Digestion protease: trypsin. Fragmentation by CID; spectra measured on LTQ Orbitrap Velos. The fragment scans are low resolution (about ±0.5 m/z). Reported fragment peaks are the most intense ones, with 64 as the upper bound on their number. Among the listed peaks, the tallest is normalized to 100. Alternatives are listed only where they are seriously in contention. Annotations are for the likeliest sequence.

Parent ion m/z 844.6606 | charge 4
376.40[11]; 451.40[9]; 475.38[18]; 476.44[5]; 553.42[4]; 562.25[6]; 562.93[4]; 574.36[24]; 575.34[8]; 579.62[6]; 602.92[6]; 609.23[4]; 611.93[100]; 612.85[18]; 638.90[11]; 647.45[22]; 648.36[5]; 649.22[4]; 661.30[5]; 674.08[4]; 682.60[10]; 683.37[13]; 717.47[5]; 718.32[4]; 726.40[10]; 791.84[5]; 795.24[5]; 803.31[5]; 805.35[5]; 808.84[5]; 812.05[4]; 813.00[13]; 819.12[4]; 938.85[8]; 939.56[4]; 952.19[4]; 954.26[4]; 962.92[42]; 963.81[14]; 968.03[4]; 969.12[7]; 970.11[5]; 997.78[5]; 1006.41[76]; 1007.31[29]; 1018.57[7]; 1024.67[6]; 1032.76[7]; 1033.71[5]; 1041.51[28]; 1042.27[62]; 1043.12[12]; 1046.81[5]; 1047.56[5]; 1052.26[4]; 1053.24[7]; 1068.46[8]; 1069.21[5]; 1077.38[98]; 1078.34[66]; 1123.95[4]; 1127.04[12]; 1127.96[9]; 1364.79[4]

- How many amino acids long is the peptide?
  27 residues.

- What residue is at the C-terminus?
  Lysine, K.

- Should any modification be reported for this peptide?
  Yes, this peptide carries an iTRAQ 8-plex tag on the N-terminus, oxidation on M7, carbamidomethylation on C24 and an iTRAQ 8-plex tag on K27.

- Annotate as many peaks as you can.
  y1 451.40
y2 579.62
y14++ 962.92
y15++ 1006.41
y16++ 1042.27
y17++ 1077.38
y18++ 1127.04
b1 376.40
b2 475.38
b3 574.36
b10++ 611.93
b11++ 647.45
b12 1364.79
b13++ 726.40
b17++ 968.03
y17-H2O++ 1068.46
b2 M+1 476.44
b3 M+1 575.34

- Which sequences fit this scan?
  #1 [iTRAQ8plex]-AVVSGSM[Oxidation]GNVAASPEQEAADSQEC[Carbamidomethyl]TQK[iTRAQ8plex]	99%

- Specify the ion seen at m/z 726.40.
  That's b13++ at m/z 726.40, in other words the first 13 residues (AVVSGSMGNVAAS), charge 2+.

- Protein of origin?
  Golgin subfamily A member 4 (Golga4, Q5U4E6, Rattus norvegicus), residues 1740 to 1766.

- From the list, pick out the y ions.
  y1, y2, y14, y15, y16, y17 and y18.